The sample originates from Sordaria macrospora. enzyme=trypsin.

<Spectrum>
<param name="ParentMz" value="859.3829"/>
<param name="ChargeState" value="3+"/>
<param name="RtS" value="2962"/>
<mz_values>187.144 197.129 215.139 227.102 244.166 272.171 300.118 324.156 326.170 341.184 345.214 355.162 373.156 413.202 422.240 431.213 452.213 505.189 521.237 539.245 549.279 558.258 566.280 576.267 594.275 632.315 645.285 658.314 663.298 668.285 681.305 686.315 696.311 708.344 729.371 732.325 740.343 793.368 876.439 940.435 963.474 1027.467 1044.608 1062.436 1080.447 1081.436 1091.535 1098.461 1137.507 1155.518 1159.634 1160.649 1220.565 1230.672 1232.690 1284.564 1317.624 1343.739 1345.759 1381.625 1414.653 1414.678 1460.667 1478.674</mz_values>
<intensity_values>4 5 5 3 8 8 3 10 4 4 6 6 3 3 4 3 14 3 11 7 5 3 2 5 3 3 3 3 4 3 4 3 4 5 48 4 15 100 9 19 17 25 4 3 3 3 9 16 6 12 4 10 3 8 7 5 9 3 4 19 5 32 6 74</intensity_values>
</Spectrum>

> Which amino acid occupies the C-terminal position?
Arginine (R)

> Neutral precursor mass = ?
2575.127 Da = 3 × (m/z − 1.00728).

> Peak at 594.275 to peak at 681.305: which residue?
The residue matching the gap of 87.030 is serine (S), residue mass 87.032.

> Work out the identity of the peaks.
549.279,y(4)
696.311,y(5) +M[+15.9949]
793.368,y(6) +P
940.435,y(7) +F
1027.467,y(8) +S
1155.518,y(9) +Q
1284.564,y(10) +E
1381.625,y(11) +P
1478.674,y(12) +P
215.139,b(2) +LT
431.213,b(4) +ES
594.275,b(5) +Y
681.305,b(6) +S
1098.461,b(10)
632.315,y(5)-CH4SO
729.371,y(6)-CH4SO
876.439,y(7)-CH4SO
963.474,y(8)-CH4SO
1137.507,y(9)-H2O
1220.565,y(10)-CH4SO
1317.624,y(11)-CH4SO
1414.678,y(12)-CH4SO
1460.667,y(12)-H2O
197.129,b(2)-H2O
326.170,b(3)-H2O
413.202,b(4)-H2O
576.267,b(5)-H2O
663.298,b(6)-H2O
1080.447,b(10)-H2O
1081.436,b(10)-NH3
187.144,a(2)
566.280,a(5)
227.102,int. PE
324.156,int. PPE
355.162,int. PEQ
452.213,int. PPEQ
539.245,int. PPEQS
686.315,int. PPEQSF

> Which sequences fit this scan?
LTESYSSSQDPPEQSFPM[+15.9949]C[+57.0215]TLR (confidence 0.99)

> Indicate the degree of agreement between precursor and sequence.
Referenced to the computed m/z of 859.3808, the error is +2.4 ppm.